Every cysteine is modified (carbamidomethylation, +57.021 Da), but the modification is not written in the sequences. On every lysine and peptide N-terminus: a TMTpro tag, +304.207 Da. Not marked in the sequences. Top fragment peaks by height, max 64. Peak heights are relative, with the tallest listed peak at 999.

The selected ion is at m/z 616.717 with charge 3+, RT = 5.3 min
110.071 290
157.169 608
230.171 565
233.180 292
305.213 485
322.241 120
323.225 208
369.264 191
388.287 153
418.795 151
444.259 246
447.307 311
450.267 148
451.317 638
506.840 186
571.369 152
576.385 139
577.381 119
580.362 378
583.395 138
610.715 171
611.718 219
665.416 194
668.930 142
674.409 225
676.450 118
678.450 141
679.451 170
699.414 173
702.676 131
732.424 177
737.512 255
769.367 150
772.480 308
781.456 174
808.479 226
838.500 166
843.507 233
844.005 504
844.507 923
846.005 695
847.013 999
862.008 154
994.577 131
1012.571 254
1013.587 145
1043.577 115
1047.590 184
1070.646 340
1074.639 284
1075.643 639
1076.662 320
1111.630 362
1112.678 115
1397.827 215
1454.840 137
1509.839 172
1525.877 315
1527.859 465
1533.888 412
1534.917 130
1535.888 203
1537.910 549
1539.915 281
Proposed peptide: KVGFEVEK [98%]
PTMs: only the fixed ones; Chemical formula: C67[13C]21H145N13[15N]6O22; Calculated monoisotopic mass: 1847.1338 Da; Intensity explained: 21%; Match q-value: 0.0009; Source protein: Ataxin-10 (ATXN10, Q9UBB4); Taxon: Homo sapiens; Precursor neutral mass: 1847.129 Da
Peak identities:
* 305.21 = tag ion
* 369.26 = b1(2+)
* 418.80 = b2(2+)
* 447.31 = b3(2+)
* 451.32 = y1
* 580.36 = y2
* 610.72 = prec-H2O(3+)
* 699.41 = b7(2+)
* 737.51 = b1
* 808.48 = y4
* 1012.57 = y6
* 1111.63 = y7
* 1397.83 = b7

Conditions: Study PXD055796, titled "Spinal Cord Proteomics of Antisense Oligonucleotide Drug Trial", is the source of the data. The sample originates from Homo sapiens. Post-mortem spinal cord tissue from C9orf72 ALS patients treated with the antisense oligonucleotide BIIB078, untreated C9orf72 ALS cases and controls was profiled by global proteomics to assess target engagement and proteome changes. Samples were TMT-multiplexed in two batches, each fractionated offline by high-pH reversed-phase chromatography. Sample conditions: run type: fraction series; material: spinal cord tissue; extract: high-pH reversed-phase peptide fraction; fraction: 23. The digestion used trypsin. Recorded with HCD fragmentation (instrument: Orbitrap Astral).